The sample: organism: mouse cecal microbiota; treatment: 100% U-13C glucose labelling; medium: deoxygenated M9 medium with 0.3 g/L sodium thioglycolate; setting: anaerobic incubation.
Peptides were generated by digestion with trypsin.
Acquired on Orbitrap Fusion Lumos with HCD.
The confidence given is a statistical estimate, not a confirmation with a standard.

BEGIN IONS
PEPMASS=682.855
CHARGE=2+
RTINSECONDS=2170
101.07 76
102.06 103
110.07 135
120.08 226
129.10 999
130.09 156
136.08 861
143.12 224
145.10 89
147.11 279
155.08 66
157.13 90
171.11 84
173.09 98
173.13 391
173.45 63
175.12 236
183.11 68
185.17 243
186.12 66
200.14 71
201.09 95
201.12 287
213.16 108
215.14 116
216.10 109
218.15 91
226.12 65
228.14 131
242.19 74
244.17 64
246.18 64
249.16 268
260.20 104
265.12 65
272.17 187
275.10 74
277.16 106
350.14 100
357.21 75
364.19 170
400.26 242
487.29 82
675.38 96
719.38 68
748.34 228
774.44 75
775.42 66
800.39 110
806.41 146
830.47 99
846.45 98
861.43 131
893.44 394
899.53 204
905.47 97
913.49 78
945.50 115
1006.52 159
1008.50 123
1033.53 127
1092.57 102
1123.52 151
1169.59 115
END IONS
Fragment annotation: y1 (175.12) | y6 (748.34) | y7 (861.43) | y8 (1008.50) | y9 (1123.52) | b2 (242.19) | b3 (357.21) | b8 (945.50) | Q immonium (101.07) | E immonium (102.06) | F immonium (120.08)
ID: KLDFIAQEMNR
Probability: 0.45
Runners-up: KLDFLAQEMNR, 0.45
Measured neutral mass: 1363.695 Da